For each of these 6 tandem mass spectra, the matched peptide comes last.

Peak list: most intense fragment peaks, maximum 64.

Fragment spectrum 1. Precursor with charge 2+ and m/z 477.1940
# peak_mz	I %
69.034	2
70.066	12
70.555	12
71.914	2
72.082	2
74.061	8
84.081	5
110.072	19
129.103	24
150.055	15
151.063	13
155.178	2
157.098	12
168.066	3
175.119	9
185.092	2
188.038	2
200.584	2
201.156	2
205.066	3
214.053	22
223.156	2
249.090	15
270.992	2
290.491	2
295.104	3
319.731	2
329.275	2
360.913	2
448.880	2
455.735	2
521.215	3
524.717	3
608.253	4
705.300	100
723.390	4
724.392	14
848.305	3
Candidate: TM[+15.9949]PSGC[+57.0215]ER, very high, 99%
Calculated monoisotopic mass: 952.3743 Da
Peak identities:
y6: 705.300
b2: 249.090
P immonium: 70.066
y1: 175.119
a1: 74.061
y5: 608.253
y4: 521.215
b2-CH4SO: 185.092

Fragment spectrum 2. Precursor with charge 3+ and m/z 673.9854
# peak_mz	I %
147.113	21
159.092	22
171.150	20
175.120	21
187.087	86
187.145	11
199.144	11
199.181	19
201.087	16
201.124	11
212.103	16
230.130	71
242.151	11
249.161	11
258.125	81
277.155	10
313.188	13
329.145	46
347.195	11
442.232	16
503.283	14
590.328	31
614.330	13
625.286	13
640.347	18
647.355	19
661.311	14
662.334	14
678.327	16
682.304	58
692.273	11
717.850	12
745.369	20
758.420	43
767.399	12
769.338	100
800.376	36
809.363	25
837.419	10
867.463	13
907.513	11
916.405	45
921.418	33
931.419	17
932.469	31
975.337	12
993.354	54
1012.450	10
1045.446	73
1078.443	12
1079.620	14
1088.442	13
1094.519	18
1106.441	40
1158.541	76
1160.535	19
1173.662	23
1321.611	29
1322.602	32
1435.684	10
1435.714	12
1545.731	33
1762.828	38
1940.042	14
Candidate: AWAEQLYLNMC[+57.0215]HEVQK, very high, 99%
Calculated monoisotopic mass: 2018.9343 Da
Peak identities:
b2: 258.125
y9: 1158.541
y8: 1045.446
a2: 230.130
int. AEQ: 329.145
y14: 1762.828
y6: 800.376
y12-NH3: 1545.731
y10: 1321.611
W immonium: 159.092
y1: 147.113
y5: 640.347
y7: 931.419
int. AEQL: 442.232
y4: 503.283
y10^2: 661.311
y11^2: 717.850

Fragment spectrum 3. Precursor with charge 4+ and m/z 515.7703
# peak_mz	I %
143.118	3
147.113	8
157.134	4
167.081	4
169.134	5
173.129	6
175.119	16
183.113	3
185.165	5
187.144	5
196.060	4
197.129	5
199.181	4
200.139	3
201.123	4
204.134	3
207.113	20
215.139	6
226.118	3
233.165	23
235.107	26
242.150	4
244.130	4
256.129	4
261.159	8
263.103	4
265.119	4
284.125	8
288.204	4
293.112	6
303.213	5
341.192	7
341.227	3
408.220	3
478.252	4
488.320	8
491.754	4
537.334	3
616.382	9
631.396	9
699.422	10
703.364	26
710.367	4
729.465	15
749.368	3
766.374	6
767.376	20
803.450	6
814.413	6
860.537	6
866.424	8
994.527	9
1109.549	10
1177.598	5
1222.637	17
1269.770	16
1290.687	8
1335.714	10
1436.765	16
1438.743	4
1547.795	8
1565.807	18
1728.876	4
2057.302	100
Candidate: FLAYETLLDKYPQHHGK, very high, 99%
Calculated monoisotopic mass: 2059.0527 Da
Peak identities:
y6: 703.364
a2: 233.165
y13: 1565.807
y10: 1222.637
y12: 1436.765
y9: 1109.549
y11: 1335.714
y8: 994.527
y13-H2O: 1547.795
b2: 261.159
y1: 147.113
y7: 866.424
y3: 341.192
b10-NH3: 1177.598
y14: 1728.876
y12-NH3^2: 710.367
y4: 478.252
y10^3: 408.220
y2: 204.134

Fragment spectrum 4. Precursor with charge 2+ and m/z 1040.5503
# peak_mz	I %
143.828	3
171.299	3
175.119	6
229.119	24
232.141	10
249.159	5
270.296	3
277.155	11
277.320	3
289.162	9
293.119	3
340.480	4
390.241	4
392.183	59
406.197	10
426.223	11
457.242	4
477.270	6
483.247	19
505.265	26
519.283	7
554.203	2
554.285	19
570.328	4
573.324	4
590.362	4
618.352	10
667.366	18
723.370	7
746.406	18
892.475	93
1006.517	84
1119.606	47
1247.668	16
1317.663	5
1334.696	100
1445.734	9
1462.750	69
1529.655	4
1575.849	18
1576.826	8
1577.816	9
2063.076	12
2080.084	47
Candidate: VEYLLQSQINPQLAGHGGR, very high, 99%
Calculated monoisotopic mass: 2079.0861 Da
Peak identities:
y13: 1334.696
y9: 892.475
y10: 1006.517
y14: 1462.750
b3: 392.183
y11: 1119.606
b4: 505.265
b2: 229.119
y6: 554.285
y5: 483.247
y7: 667.366
b6: 746.406
y15: 1575.849
y12: 1247.668
y4: 426.223
int. YL: 277.155
b5: 618.352
int. EYL: 406.197
y2: 232.141
y14-NH3: 1445.734
y3: 289.162
y14-NH3^2: 723.370
int. EYLL: 519.283
a4: 477.270
y1: 175.119
int. YL-CO: 249.159
y13-NH3: 1317.663
int. LQSQ: 457.242
int. YLL: 390.241

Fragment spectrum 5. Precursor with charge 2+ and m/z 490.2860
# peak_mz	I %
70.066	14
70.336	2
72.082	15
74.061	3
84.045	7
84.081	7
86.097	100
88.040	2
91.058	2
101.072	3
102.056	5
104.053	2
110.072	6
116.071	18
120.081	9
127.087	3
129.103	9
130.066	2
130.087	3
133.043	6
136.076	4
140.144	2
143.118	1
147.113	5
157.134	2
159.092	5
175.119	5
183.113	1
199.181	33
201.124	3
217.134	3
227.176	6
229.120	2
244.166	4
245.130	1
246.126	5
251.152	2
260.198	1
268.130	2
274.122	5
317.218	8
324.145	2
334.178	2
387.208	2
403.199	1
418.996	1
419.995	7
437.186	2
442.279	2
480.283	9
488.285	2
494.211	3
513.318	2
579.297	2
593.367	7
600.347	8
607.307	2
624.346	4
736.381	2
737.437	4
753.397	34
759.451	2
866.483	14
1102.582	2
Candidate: LLC[+57.0215]LYGLK, very high, 99%
Calculated monoisotopic mass: 978.5572 Da
Peak identities:
L/I immonium: 86.097
y6: 753.397
a2: 199.181
y7: 866.483
y4: 480.283
y1-H2O: 129.103
y3: 317.218
y5: 593.367
K-NH3 immonium: 84.081
b2: 227.176
C(cam) immonium: 133.043
y1: 147.113
int. LC[+57.0215]: 274.122
int. LC[+57.0215]-CO: 246.126
Y immonium: 136.076
y1-NH3: 130.087
int. C[+57.0215]LYG: 494.211
b3: 387.208
int. LYG: 334.178
int. C[+57.0215]LY: 437.186
y2: 260.198

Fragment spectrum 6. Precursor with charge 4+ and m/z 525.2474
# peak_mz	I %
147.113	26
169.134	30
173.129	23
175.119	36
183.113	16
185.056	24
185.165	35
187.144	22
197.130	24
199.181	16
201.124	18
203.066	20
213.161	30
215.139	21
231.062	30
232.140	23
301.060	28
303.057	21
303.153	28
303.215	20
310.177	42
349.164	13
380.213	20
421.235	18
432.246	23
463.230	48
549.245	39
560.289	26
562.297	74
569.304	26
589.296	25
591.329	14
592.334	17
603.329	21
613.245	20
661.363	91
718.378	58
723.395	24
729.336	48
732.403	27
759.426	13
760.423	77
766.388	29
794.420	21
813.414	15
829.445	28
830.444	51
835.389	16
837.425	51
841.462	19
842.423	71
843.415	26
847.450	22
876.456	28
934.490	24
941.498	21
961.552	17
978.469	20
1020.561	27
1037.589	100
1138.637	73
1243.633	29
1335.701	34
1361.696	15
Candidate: M[+15.9949]GAHAEIESNTVIC[+57.0215]HGVEK, high, 90%
Calculated monoisotopic mass: 2096.9619 Da
Peak identities:
y7: 842.423
y6: 729.336
b6-CH4SO: 549.245
y11: 1243.633
y15^2: 843.415
y5: 569.304
y1: 147.113
y4: 432.246
y8: 941.498
b6: 613.245
b4-CH4SO: 349.164

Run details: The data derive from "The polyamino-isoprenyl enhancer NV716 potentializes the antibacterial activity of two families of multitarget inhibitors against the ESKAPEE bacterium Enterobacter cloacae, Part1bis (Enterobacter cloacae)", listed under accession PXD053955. This sample is of Enterobacter cloacae origin. enzyme=trypsin. Instrument = Q Exactive Plus. Peaks come from MaxQuant's processed lists, in which most multiply charged fragments are given as 1+.